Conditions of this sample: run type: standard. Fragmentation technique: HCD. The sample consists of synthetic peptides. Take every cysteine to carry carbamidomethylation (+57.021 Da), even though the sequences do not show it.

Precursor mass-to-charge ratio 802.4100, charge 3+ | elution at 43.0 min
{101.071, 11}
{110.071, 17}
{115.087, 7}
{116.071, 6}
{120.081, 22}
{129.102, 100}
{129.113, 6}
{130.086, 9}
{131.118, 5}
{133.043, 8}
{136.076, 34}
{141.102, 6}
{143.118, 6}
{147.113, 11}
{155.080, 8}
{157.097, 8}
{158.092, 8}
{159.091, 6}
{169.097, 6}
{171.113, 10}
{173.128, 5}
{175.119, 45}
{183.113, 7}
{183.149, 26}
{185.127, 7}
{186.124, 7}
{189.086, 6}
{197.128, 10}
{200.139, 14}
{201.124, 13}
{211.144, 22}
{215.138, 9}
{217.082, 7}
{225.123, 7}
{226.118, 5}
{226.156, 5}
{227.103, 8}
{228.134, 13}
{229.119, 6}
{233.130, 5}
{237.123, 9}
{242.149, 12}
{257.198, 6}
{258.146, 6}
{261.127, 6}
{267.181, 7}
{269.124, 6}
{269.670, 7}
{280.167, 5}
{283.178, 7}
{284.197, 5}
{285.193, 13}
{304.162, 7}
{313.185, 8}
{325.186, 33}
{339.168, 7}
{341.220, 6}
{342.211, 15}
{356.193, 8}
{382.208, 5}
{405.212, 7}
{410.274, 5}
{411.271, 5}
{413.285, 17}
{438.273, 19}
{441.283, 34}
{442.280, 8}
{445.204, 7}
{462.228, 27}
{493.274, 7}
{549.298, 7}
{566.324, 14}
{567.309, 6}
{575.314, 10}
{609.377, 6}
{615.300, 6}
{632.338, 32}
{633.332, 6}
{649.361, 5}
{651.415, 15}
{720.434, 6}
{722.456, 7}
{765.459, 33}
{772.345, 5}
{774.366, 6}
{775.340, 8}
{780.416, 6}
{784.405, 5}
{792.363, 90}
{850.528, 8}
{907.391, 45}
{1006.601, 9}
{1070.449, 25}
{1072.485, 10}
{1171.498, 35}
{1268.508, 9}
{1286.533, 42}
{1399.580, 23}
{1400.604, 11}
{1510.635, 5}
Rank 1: GVKGVPLNLQIDTYDCGLGTER (confidence 0.99)
Molecular formula: C103H169N29O35S
Calculated mass: 2404.2057 Da
Precursor mass error: +1.0 ppm
Intensity explained: 72%
Measured neutral mass: 2404.208 Da
Ions assigned:
101.071: imm. Q
129.102: a(2)
129.113: imm. R
133.043: imm. C(cam)
136.076: imm. Y
143.118: int(GL-CO)
157.097: b(2)
158.092: y(1)-NH3
171.113: int(GL)
175.119: y(1)
183.149: int(PL-CO)
186.124: int(KG)
189.086: int(DT-CO)
197.128: int(VP)
200.139: int(LN-CO)
201.124: int(ID-CO)
211.144: int(PL)
217.082: int(DT)
228.134: int(LN)
229.119: int(ID)
242.149: int(LQ)
257.198: a(3)
267.181: b(3)-H2O
269.670: b(6)++
285.193: b(3)
304.162: y(2)
325.186: b(4)-NH3
341.220: int(LNL)
342.211: b(4)
356.193: int(NLQ)
405.212: y(3)
413.285: a(5)
438.273: int(PLNL)
441.283: b(5)
445.204: y(4)-NH3
462.228: y(4)
575.314: y(5)
615.300: y(6)-NH3
632.338: y(6)
651.415: b(7)
765.459: b(8)
774.366: y(7)-H2O
775.340: y(7)-NH3
792.363: y(7)
907.391: y(8)
1006.601: b(10)
1070.449: y(9)
1171.498: y(10)
1268.508: y(11)-H2O
1286.533: y(11)
1510.635: y(13)-NH3